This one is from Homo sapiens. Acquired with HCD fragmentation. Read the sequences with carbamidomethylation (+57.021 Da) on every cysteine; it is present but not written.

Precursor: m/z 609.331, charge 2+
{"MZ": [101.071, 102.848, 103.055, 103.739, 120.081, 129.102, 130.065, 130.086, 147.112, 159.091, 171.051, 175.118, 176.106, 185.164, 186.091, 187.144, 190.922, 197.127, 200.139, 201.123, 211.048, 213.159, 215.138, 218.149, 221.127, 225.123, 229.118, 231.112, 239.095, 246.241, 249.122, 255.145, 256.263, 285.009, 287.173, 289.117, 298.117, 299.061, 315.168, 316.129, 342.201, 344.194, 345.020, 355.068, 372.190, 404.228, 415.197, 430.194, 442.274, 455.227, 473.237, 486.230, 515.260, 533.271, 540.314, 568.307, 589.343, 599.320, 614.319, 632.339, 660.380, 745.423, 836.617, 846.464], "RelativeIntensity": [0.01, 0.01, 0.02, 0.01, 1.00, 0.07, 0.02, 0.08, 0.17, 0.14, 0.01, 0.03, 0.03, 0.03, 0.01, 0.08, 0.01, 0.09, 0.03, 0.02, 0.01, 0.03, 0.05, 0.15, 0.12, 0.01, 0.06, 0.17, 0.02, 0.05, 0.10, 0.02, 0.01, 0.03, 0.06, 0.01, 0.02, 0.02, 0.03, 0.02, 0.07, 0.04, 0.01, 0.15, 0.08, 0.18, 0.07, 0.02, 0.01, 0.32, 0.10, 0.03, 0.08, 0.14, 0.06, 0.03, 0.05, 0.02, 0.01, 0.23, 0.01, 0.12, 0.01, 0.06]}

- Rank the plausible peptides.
  1) [Gln->pyro-Glu]-QLFTLVEWAK - 99%

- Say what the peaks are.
  y1 +K (147.112); y2 +A (218.149); y3 +W (404.228); y4 +E (533.271); y5 +V (632.339); y6 +L (745.423); y7 +T (846.464); b2 +[Gln->pyro-Glu]-QL (225.123); b3 +F (372.190); b4 +T (473.237); y1-H2O (129.102); y1-NH3 (130.086); y2-H2O (200.139); y2-NH3 (201.123); y4-H2O (515.260); b4-H2O (455.227); b5-H2O (568.307); a2 (197.127); a3 (344.194); LV-CO internal (185.164); TL-CO internal (187.144); LV internal (213.159); TL internal (215.138); FT-CO internal (221.127); VE internal (229.118); FT-H2O internal (231.112); FT internal (249.122); EW-H2O internal (298.117); EW internal (316.129); LVE internal (342.201); VEW internal (415.197); VEWA internal (486.230); immonium Q (101.071); immonium F (120.081); immonium W (159.091)

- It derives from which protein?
  Retinoic acid receptor RXR-beta (RXRB, P28702), residues 346 to 355 (not unique: other genes encoding it, 2).

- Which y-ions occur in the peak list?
  y1, y2, y3, y4, y5, y6 and y7.

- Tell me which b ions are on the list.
  b2, b3 and b4.

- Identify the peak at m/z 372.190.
  The ion b3 gives the peak at m/z 372.190; it corresponds to the first 3 residues (QLF), charge 1+.